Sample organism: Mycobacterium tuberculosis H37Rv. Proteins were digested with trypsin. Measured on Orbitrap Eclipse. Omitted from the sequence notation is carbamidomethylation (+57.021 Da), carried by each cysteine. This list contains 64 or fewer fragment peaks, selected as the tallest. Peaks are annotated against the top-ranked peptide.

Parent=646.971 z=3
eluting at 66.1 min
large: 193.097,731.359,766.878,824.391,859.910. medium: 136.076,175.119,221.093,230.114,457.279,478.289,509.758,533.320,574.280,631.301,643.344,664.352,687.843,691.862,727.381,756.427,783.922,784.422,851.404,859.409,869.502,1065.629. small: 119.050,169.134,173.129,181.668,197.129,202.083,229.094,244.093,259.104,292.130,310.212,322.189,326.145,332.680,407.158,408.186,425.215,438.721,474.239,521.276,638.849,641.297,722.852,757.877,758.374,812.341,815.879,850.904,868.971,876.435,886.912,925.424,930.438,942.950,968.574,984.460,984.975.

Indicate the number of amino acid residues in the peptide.
18 residues long.

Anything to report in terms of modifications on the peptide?
No.

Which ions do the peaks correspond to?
{"175.119": "y1", "322.189": "y2", "478.289": "y3", "664.352": "y5", "332.680": "y5++", "876.435": "y7", "438.721": "y7++", "474.239": "y8++", "509.758": "y9++", "574.280": "y10++", "631.301": "y11++", "687.843": "y12++", "731.359": "y13++", "766.878": "y14++", "824.391": "y15++", "859.910": "y16++", "221.093": "b2", "292.130": "b3", "407.158": "b4", "859.409": "y7-NH3", "930.438": "y8-NH3", "722.852": "y13-NH3++", "757.877": "y14-H2O++", "815.879": "y15-NH3++", "850.904": "y16-H2O++", "851.404": "y16-NH3++", "193.097": "a2", "641.297": "precursor-NH3+++", "244.093": "NE internal", "136.076": "Imm-Y", "758.374": "y14-H2O++ 13C"}

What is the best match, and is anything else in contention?
GYADASLNEAAPDADRFR 99%
Likely co-fragmented peptide: NNPVLIGEPGVGK (2+), giving b2 229.094, b3 326.145, b4 425.215, y5 457.279, y7 643.344, y8 756.427, y10 968.574, y11 1065.629